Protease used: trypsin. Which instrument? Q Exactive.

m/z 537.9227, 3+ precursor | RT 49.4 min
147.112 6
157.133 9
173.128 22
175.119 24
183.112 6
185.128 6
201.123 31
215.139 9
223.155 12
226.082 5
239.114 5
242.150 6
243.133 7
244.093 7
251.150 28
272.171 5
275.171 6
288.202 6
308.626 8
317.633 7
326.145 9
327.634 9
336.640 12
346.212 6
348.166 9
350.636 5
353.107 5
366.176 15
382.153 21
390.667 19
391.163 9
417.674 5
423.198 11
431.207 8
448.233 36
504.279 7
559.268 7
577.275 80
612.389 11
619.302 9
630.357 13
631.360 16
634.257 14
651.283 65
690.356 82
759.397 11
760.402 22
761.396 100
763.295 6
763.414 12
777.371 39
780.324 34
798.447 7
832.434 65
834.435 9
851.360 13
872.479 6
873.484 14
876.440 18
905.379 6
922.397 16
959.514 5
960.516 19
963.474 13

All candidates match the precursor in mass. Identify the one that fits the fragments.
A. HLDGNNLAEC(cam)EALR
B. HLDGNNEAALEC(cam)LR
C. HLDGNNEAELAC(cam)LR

B, namely HLDGNNEAALEC(cam)LR. Matched fragment ions of the b and y series: 8 for A, 16 for B and 13 for C.

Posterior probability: 0.99
Annotation: 157.133 internal AL-CO | 175.119 y(1) | 185.128 internal AL | 215.139 internal LE-CO | 223.155 a(2) | 226.082 internal NE-H2O | 243.133 internal LE | 244.093 internal NE | 251.150 b(2) | 288.202 y(2) | 317.633 b(6)-NH3^2 | 326.145 b(6)^2 | 348.166 b(3)-H2O | 366.176 b(3) | 382.153 b(7)-NH3^2 | 390.667 b(7)^2 | 417.674 b(8)-NH3^2 | 423.198 b(4) | 431.207 y(3)-NH3 | 448.233 y(3) | 559.268 y(4)-H2O | 577.275 y(4) | 634.257 b(6)-NH3 | 651.283 b(6) | 690.356 y(5) | 761.396 y(6) | 763.295 b(7)-NH3 | 780.324 b(7) | 832.434 y(7) | 851.360 b(8) | 905.379 b(9)-NH3 | 922.397 b(9)